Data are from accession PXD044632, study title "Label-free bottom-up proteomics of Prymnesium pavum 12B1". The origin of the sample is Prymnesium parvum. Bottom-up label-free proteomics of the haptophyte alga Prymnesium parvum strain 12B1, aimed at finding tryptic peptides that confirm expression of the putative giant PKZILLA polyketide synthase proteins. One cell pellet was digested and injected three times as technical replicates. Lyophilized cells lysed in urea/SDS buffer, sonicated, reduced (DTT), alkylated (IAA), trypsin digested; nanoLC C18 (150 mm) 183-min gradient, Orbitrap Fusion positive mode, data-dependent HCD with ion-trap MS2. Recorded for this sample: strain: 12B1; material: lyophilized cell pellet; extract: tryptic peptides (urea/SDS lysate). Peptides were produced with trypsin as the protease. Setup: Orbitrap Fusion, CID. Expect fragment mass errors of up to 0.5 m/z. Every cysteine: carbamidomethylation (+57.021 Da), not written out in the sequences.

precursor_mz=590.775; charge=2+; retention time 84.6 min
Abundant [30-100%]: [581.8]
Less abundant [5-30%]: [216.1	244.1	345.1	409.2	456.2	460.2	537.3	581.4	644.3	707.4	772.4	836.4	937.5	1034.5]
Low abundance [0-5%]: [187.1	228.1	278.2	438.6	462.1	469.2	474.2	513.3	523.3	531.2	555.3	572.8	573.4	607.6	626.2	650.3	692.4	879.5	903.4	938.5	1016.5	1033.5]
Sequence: GWTEGLQMMK
Probability correct: 99%
Modified residues: none
Formula: C51H81N13O15S2
Monoisotopic mass: 1179.5417 Da
Bonds covered: 8 of 9
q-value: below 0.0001
From protein: peptidylprolyl isomerase (AB1Y20_018434, A0AB34JPW5)
Position in protein: 192-201
Interpreted peaks:
* 278.2 = y(2)
* 409.2 = y(3)
* 537.3 = y(4)
* 707.4 = y(6)
* 836.4 = y(7)
* 937.5 = y(8)
* 469.2 = y(8) 2+
* 244.1 = b(2)
* 345.1 = b(3)
* 474.2 = b(4)
* 531.2 = b(5)
* 644.3 = b(6)
* 772.4 = b(7)
* 903.4 = b(8)
* 1034.5 = b(9)
* 460.2 = y(8)-H2O 2+
* 456.2 = b(4)-H2O
* 626.2 = b(6)-H2O
* 1016.5 = b(9)-H2O
* 216.1 = a(2)
* 581.8 = parent-H2O 2+
* 938.5 = y(8) M+1